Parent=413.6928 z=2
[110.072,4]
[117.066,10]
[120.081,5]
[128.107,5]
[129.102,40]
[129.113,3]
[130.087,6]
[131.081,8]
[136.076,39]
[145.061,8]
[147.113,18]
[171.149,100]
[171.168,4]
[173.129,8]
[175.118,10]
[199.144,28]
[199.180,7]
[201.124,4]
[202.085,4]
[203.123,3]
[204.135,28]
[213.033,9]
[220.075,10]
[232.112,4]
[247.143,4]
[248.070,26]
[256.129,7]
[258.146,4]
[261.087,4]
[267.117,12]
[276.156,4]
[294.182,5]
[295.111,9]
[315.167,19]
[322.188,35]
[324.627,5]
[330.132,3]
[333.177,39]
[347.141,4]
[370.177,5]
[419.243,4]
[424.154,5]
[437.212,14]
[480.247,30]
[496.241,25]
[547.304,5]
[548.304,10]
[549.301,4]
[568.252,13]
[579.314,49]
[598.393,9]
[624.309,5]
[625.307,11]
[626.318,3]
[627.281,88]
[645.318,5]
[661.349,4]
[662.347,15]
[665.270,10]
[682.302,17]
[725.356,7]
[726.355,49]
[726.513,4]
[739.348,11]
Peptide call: SC[Carbamidomethyl]VFGEK
Estimated confidence: secure
Runners-up: nothing close
Monoisotopic mass: 825.3691 Da
Precursor mass error: +2.4 ppm
Explained intensity: 29%
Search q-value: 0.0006
Protein: Embigin (Emb, P21995)
Location: 144-150
Species: Mus musculus
Precursor neutral mass: 825.371 Da
Annotation:
m/z 120.081: immonium F
m/z 129.102: y1-H2O
m/z 130.087: y1-NH3
m/z 147.113: y1
m/z 220.075: a2
m/z 232.112: y4-NH3²⁺
m/z 248.070: b2
m/z 258.146: y2-H2O
m/z 276.156: y2
m/z 315.167: y3-H2O
m/z 333.177: y3
m/z 347.141: b3
m/z 370.177: y6²⁺
m/z 480.247: y4
m/z 579.314: y5
m/z 739.348: y6

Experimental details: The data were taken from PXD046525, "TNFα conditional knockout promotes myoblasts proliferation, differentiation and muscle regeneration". Material from Mus musculus was analysed. Recorded for this sample: material: primary myoblasts; genotype: floxed control (Tnf flox); time: 2 days differentiation; extract: cytoplasmic protein fraction. Cleavage enzyme: trypsin. Mass spectrometer: Orbitrap Exploris 480. Fragmentation method: HCD.